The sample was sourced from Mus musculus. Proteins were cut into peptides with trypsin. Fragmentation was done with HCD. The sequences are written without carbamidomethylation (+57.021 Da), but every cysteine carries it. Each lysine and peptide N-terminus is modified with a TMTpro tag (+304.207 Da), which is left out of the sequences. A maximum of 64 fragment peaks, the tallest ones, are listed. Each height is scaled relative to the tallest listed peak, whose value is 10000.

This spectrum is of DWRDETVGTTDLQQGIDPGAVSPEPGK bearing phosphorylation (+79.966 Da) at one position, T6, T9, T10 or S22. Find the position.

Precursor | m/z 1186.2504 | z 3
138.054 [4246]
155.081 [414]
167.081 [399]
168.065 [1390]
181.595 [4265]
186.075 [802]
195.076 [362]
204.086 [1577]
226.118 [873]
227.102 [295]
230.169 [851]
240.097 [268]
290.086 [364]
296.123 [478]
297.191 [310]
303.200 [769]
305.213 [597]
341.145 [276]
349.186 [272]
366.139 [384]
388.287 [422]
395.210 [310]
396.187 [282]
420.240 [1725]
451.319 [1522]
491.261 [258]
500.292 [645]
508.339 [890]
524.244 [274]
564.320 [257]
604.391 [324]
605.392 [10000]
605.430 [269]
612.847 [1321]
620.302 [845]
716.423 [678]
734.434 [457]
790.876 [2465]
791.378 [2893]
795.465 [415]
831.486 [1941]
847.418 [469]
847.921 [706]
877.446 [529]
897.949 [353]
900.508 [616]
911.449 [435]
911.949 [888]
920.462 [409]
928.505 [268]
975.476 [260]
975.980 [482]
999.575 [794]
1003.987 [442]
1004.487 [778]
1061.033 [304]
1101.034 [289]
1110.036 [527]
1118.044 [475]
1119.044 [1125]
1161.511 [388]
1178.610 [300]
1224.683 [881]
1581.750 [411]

The modification lies on S22, hence DWRDETVGTTDLQQGIDPGAVS[+79.9663]PEPGK. ion(s): b11++ at 790.876, b12++ at 847.418 and b17++ at 1118.044 | fits: S22 | does not fit: T10. The modification must be on S22, not on T9, to fit b11++ at 790.876, b12++ at 847.418 and b17++ at 1118.044. Supporting ion data: b11++ at 790.876, b12++ at 847.418 and b17++ at 1118.044. Fit: S22, not T6.

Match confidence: confident, 99%
Labelled peaks: int. PG = 155.081 | int. PGA = 226.118 | int. PE = 227.102 | y3++ = 303.200 | whole tag = 305.213 | int. DPGA = 341.145 | b1 = 420.240 | y1 = 451.319 | y7-H3PO4++ = 500.292 | y2 = 508.339 | y9-H3PO4++ = 564.320 | y3 = 605.392 | y10-H3PO4++ = 612.847 | y4-H2O = 716.423 | y4 = 734.434 | b11++ = 790.876 | b11++ isotope = 791.378 | y5 = 831.486 | b12++ = 847.418 | b12++ isotope = 847.921 | b4 = 877.446 | y6-H3PO4 = 900.508 | b13++ = 911.449 | b13++ isotope = 911.949 | b14++ = 975.476 | b14++ isotope = 975.980 | y7-H3PO4 = 999.575 | b15++ = 1003.987 | b15++ isotope = 1004.487 | b17++ = 1118.044 | y10-H3PO4 = 1224.683